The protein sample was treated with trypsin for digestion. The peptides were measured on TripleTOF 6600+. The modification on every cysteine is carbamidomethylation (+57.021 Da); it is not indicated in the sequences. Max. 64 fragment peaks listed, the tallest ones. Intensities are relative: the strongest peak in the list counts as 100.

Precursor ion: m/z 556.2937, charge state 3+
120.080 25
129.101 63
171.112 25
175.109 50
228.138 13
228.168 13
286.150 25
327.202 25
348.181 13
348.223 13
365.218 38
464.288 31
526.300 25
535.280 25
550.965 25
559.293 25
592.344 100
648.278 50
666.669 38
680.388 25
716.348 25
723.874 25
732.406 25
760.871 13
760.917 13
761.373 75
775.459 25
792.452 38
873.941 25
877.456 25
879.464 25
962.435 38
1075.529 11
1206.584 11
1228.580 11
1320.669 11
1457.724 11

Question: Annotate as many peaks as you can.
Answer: 592.344 [y5], 761.373 [b7], 129.101 [y1-H2O], 175.109 [a2], 648.278 [b6], 365.218 [y3], 792.452 [y7], 962.435 [b9], 464.288 [y4], 120.080 [imm. F], 171.112 [int. VA], 559.293 [y10-NH3 2+], 723.874 [y13-H2O 2+], 760.871 [b14 2+], 1075.529 [b10]

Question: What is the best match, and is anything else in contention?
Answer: TTSKDDINSIQVAFK
Estimated probability: 0.99
Not ruled out: none

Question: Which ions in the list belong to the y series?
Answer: y3, y4, y5 and y7.

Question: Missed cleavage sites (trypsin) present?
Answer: 1 altogether: after K4.

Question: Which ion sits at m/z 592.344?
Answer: The ion at m/z 592.344 is y5, corresponding to the last 5 residues (QVAFK), charge 1+.

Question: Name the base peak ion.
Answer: The peak at m/z 592.344 comes from y5, that is, the last 5 residues (QVAFK), charge 1+.